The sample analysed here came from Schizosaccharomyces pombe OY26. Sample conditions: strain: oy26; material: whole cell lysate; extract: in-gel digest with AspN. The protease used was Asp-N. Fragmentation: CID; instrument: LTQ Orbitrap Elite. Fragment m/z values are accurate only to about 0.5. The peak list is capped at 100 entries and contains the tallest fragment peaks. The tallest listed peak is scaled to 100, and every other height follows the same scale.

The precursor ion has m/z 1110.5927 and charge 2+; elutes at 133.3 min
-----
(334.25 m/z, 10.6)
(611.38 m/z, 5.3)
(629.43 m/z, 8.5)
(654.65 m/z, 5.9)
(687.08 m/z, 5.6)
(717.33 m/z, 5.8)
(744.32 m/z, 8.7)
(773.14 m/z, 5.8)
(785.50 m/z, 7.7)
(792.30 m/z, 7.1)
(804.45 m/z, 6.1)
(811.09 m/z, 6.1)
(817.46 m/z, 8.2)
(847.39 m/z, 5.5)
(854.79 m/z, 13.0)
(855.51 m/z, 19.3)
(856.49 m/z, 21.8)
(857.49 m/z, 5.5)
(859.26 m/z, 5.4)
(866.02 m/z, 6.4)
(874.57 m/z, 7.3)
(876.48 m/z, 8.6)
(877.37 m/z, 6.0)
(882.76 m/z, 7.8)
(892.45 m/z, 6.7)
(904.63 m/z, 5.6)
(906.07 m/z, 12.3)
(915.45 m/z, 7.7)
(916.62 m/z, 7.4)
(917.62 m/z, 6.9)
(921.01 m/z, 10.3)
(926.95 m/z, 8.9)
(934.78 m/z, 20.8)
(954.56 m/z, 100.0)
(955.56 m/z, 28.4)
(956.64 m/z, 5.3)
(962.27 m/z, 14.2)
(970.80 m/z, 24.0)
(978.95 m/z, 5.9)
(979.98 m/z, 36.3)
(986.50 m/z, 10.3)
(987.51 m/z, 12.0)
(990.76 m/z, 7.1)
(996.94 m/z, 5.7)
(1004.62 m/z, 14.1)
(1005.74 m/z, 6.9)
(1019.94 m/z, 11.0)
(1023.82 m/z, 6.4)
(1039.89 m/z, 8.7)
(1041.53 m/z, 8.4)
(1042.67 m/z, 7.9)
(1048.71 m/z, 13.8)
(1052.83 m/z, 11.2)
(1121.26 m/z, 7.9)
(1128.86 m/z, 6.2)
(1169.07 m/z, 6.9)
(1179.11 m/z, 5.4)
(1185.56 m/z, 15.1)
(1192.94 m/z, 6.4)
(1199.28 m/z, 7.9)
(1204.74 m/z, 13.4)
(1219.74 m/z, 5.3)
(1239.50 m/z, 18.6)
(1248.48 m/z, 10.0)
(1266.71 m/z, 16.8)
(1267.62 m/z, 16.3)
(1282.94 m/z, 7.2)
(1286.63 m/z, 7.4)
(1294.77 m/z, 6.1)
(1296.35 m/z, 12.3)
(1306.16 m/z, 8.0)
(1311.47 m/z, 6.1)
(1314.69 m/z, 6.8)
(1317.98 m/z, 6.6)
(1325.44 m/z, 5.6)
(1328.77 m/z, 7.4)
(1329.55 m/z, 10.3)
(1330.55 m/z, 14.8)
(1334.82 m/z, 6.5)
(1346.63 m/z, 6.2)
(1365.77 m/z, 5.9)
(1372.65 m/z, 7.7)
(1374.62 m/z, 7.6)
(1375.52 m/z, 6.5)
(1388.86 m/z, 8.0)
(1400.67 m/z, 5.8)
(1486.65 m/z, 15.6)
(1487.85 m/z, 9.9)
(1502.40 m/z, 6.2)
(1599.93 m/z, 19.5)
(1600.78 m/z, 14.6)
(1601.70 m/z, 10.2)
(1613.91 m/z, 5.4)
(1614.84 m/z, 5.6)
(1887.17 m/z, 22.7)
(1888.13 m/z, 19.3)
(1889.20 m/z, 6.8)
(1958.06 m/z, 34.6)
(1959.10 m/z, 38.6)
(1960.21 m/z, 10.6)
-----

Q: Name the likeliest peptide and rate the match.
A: DDIERLLVSGSTSLISTVAPF
Certainty: secure, 99%

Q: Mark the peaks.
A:
334.25,y3
847.39,y8
1266.71,y13
1365.77,y14
874.57,y17^2+
629.43,b5
855.51,b7
954.56,b8
1041.53,b9
1185.56,b11
1286.63,b12
1599.93,b15
1887.17,b18
1958.06,b19
979.98,b19^2+
611.38,b5-18
955.56,b8 iso1
1267.62,y13 iso1
1600.78,b15 iso1
1888.13,b18 iso1
1959.10,b19 iso1

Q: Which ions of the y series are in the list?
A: y3, y8, y13, y14 and y17.

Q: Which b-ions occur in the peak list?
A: b5, b7, b8, b9, b11, b12, b15, b18 and b19.

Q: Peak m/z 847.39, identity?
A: The signal at m/z 847.39 corresponds to y8, namely the last 8 residues (LISTVAPF), charge 1+.